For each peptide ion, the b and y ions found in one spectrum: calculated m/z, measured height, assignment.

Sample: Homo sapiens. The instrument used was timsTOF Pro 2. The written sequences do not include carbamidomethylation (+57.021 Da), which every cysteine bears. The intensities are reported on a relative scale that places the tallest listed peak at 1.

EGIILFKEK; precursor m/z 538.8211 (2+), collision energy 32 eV
[947.592, 0.15] y8
[930.529, 0.12] b8
[890.571, 0.13] y7
[777.487, 1.00] y6
[673.392, 0.06] b6
[664.403, 0.44] y5
[551.319, 0.94] y4
[526.324, 0.21] b5
[413.239, 0.14] b4
[404.250, 0.39] y3
[300.155, 0.33] b3
[276.155, 0.13] y2

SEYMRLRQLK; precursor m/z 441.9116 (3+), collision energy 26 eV
[657.441, 0.05] y5
[618.848, 0.68] y9++
[589.311, 0.17] b9++
[554.326, 1.00] y8++
[544.357, 0.17] y4
[532.769, 0.22] b8++
[472.795, 0.14] y7++

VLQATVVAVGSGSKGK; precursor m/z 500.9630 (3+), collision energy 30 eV
[1288.722, 0.03] y14
[1160.663, 0.08] y13
[1089.626, 0.11] y12
[988.579, 0.12] y11
[938.567, 0.03] b10
[889.510, 0.45] y10
[790.442, 0.57] y9
[782.477, 0.07] b8
[719.405, 0.27] y8
[711.440, 0.05] b7
[701.407, 0.11] y15++
[649.377, 0.03] b14++
[644.865, 0.10] y14++
[620.336, 1.00] y7
[612.372, 0.08] b6
[580.835, 0.15] y13++
[563.315, 0.25] y6
[545.317, 0.04] y12++
[513.303, 0.03] b5
[494.793, 0.05] y11++
[476.283, 0.19] y5
[445.259, 0.05] y10++
[419.261, 0.05] y4
[412.255, 0.05] b4
[395.725, 0.10] y9++
[360.206, 0.11] y8++
[341.218, 0.07] b3
[332.229, 0.10] y3
[310.672, 0.07] y7++
[282.161, 0.11] y6++
[213.160, 0.05] b2

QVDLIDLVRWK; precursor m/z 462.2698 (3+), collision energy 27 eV
[1052.610, 0.38] b9
[929.557, 0.31] y7
[816.473, 0.38] y6
[701.446, 0.54] y5
[684.356, 0.09] b6
[588.362, 0.48] y4
[579.338, 1.00] y9++
[569.329, 0.42] b5
[521.824, 0.21] y8++
[489.293, 0.24] y3
[465.282, 0.26] y7++
[456.245, 0.26] b4
[408.740, 0.26] y6++
[351.227, 0.48] y5++
[333.192, 0.30] y2

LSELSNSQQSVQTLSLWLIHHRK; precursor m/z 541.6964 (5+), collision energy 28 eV
[766.446, 0.26] y12++
[702.417, 0.46] y11++
[690.416, 0.31] y5
[644.325, 0.37] b6
[595.351, 1.00] y9++
[577.332, 0.22] y4
[551.835, 0.31] y8++
[495.293, 0.49] y7++
[440.273, 0.25] y3
[330.166, 0.24] b3

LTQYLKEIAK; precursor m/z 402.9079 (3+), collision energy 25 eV
[992.578, 0.40] y8
[864.519, 1.00] y7
[747.440, 0.16] b6
[701.456, 0.58] y6
[588.372, 0.76] y5
[547.316, 0.73] y9++
[496.792, 0.89] y8++
[460.277, 0.65] y4
[331.234, 0.52] y3

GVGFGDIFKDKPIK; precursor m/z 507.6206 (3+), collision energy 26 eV
[1160.667, 0.06] y10
[1103.646, 0.28] y9
[988.619, 0.15] y8
[875.535, 0.42] y7
[728.466, 0.32] y6
[687.874, 0.19] b13++
[682.882, 1.00] y12++
[654.372, 0.34] y11++
[646.320, 0.24] b7
[600.372, 0.17] y5
[582.806, 0.24] b11++
[580.837, 0.34] y10++
[552.327, 0.16] y9++
[494.813, 0.30] y8++
[485.345, 0.22] y4
[357.250, 0.18] y3

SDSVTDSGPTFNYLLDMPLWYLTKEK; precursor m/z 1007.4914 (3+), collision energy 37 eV
[1597.738, 0.27] b15
[1437.681, 0.34] b25++
[1409.704, 0.34] y24++
[1371.570, 0.22] b13
[1366.188, 0.28] y23++
[1316.654, 0.35] y22++
[1266.130, 0.56] y21++
[1208.616, 0.30] y20++
[1177.662, 0.29] y9
[1165.100, 0.99] y19++
[1136.590, 0.37] y18++
[1094.464, 0.37] b11
[1037.540, 0.42] y16++
[964.005, 0.33] y15++
[846.348, 0.48] b9
[781.445, 0.31] y6
[749.295, 0.63] b8
[712.368, 0.55] y11++
[692.273, 0.31] b7
[654.855, 0.48] y10++
[605.241, 0.40] b6
[589.334, 0.73] y9++
[505.298, 0.40] y4
[490.214, 1.00] b5
[404.250, 0.32] y3
[389.167, 0.39] b4
[290.098, 0.37] b3

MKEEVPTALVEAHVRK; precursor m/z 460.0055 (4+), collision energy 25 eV
[1123.658, 0.29] y10
[951.573, 0.58] y8
[886.434, 0.69] b8
[838.489, 0.42] y7
[815.397, 0.47] b7
[739.421, 0.78] y6
[617.296, 0.42] b5
[610.859, 0.92] y11++
[610.378, 0.74] y5
[562.333, 0.82] y10++
[549.797, 0.65] b10++
[539.341, 0.61] y4
[518.228, 0.97] b4
[511.809, 0.82] y9++
[476.290, 1.00] y8++
[402.282, 0.90] y3
[389.185, 0.90] b3
[370.214, 1.00] y6++
[303.214, 0.24] y2
[260.143, 0.66] b2

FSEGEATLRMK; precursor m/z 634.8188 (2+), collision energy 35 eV
[1122.525, 0.21] b10
[1121.562, 0.27] y10
[1034.530, 0.40] y9
[991.484, 0.33] b9
[905.487, 0.22] y8
[848.466, 0.43] y7
[722.299, 0.27] b7
[719.423, 1.00] y6
[648.386, 0.40] y5
[621.251, 0.20] b6
[550.214, 0.21] b5
[547.338, 0.27] y4
[434.254, 0.36] y3
[421.172, 0.38] b4
[364.150, 0.21] b3
[278.153, 0.60] y2
[235.108, 0.53] b2

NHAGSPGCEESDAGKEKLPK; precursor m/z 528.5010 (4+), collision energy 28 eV
[1072.600, 0.11] y10
[910.347, 0.20] b9
[870.541, 0.12] y8
[822.898, 0.22] y15++
[799.504, 0.07] y7
[781.305, 0.25] b8
[774.372, 0.37] y14++
[745.861, 0.31] y13++
[742.482, 0.12] y6
[685.257, 0.25] b14++
[665.846, 0.28] y12++
[621.274, 0.36] b7
[601.325, 0.32] y11++
[536.803, 0.29] y10++
[493.287, 0.18] y9++
[485.345, 0.41] y4
[467.200, 1.00] b5
[455.677, 0.40] b9++
[435.774, 0.40] y8++
[380.168, 0.41] b4
[357.250, 0.28] y3
[323.146, 0.24] b3
[311.141, 0.37] b7++
[282.630, 0.29] b6++
[244.166, 0.34] y2